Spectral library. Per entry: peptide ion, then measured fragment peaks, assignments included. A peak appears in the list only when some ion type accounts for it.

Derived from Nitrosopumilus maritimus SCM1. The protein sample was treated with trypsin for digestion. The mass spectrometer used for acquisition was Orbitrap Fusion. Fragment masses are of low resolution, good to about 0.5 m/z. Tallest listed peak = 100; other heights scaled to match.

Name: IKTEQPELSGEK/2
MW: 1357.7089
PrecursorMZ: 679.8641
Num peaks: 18
129.11 100 y1-H2O
147.09 17 y1
242.23 21 b2
343.26 13 b3
420.23 21 y4
508.80 13 y9++
516.30 12 y5-NH3
623.33 22 y11++
670.90 35 precursor-H2O++
759.40 30 y7
760.35 15 y7 iso1
870.46 10 y8-NH3
922.50 33 b8-NH3
923.47 17 b8-NH3 iso1
1016.54 14 y9
1117.61 69 y10
1118.62 26 y10 iso1
1212.69 14 b11
Confidence: near certain, 99%

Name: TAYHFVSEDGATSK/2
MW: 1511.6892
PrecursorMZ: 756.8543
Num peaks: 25
129.08 12 y1-H2O
130.16 13 y1-NH3
136.03 19 immonium Y
147.15 15 y1
234.13 33 y2
335.17 16 y3
445.26 29 a4 or y5-H2O
463.25 27 y5
473.16 45 b4
589.30 71 y11++
592.39 20 a5
620.37 37 b5
670.79 16 y12++
706.36 11 y13++
707.36 13 y7
719.36 18 b6
747.86 25 precursor-H2O++
794.39 41 y8
795.29 11 y8 iso1
893.46 68 y9
894.45 12 y9 iso1
1040.56 100 y10
1041.52 34 y10 iso1
1050.40 14 b9
1177.65 28 y11
Confidence: near certain, 99%

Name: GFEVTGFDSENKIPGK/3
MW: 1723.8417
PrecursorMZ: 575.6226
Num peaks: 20
147.12 9 y1
177.15 100 a2
204.16 11 y2
205.11 45 b2
283.21 4 y3-H2O
301.21 94 y3
334.18 18 b3
414.35 7 y4
596.37 17 y11++
646.90 31 y12++
687.38 8 y13-H2O++
696.42 11 y13++
751.92 4 y14-H2O++
760.90 16 y14++
785.51 5 y7
872.55 7 y8
987.55 11 y9
988.60 5 y9 iso1
1191.74 6 y11
1192.73 5 y11 iso1
Confidence: near certain, 99%

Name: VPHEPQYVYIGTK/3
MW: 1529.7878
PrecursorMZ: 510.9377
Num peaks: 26
129.18 19 y1-H2O
136.16 100 immonium Y
147.16 18 y1
248.22 9 y2
288.25 11 y3-NH3
305.29 35 y3
344.78 13 b6++
418.35 31 y4
419.32 9 y4 iso1
426.28 9 b7++
463.32 22 b4
464.31 9 b4 iso1
542.36 11 b5-H2O
581.46 79 y5
582.40 31 y5 iso1
599.42 22 y10++
680.50 41 y6
681.40 16 y6 iso1
688.40 27 b6
689.39 12 b6 iso1
716.39 10 y12++
843.51 30 y7
844.53 15 y7 iso1
851.43 31 b7
852.46 13 b7 iso1
1068.62 10 y9
Confidence: near certain, 99%

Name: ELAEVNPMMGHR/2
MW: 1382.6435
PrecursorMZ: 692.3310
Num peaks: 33
175.11 11 y1
215.16 40 a2
225.13 8 b2-H2O
243.15 19 b2
296.20 17 b3-H2O
312.16 4 y2
314.18 17 b3
364.66 6 y6++
369.25 17 y3
425.26 17 b4-H2O
443.21 17 b4
444.24 7 b4 iso1
471.23 7 y8++
500.32 11 y4
524.27 4 b5-H2O
542.34 5 b5
571.30 6 y10++
631.36 5 y5
683.32 6 precursor-H2O++
710.44 4 y6-H2O
711.34 5 y6-NH3
728.36 100 y6
729.37 25 y6 iso1
824.45 7 y7-H2O
825.46 10 y7-NH3
842.45 88 y7
843.41 31 y7 iso1
941.47 42 y8
942.45 19 y8 iso1
1070.52 23 y9
1071.52 14 y9 iso1
1141.59 32 y10
1142.59 18 y10 iso1
Confidence: near certain, 99%